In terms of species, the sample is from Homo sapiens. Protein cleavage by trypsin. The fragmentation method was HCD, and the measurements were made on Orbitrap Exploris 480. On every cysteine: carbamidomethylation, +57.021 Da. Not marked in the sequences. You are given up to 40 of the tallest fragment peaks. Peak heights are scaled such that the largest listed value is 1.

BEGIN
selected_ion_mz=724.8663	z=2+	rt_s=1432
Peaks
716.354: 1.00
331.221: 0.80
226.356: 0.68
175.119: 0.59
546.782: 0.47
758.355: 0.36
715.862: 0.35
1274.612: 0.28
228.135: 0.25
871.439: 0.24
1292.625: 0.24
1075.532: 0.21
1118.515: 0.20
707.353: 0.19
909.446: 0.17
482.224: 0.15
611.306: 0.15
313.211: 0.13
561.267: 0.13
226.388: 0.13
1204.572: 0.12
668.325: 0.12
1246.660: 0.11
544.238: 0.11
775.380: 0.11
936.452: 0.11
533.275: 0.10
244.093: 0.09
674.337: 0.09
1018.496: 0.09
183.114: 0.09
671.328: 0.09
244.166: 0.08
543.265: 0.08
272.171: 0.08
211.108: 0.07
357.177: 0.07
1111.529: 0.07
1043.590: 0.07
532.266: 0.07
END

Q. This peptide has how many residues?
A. It has 12 residues.

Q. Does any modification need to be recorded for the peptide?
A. None.

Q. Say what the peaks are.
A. 175.12 y1 +R | 331.22 y2 +R | 775.38 y6 | 546.78 y9(2+) +GFI | 611.31 y10(2+) +E | 668.33 y11(2+) +N | 228.14 b2 +LN | 357.18 b3 +E | 561.27 b5 +GF | 1118.52 b10 | 1274.61 b11 +R | 313.21 y2-H2O | 671.33 y5-NH3 | 758.36 y6-NH3 | 1075.53 y9-NH3 | 1204.57 y10-NH3 | 211.11 b2-NH3 | 544.24 b5-NH3 | 871.44 b8-H2O | 533.28 a5 | 715.86 p-H2O(2+) | 716.35 p-NH3(2+) | 244.09 NE internal

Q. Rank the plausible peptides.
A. LNEGFISQNDRR (confident, 99%)

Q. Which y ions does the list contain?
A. y1, y2, y6, y9, y10 and y11.

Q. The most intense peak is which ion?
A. That peak, m/z 716.354, is p-NH3(2+): the whole peptide after loss of ammonia.

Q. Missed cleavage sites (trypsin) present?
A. 1 in total, after R11.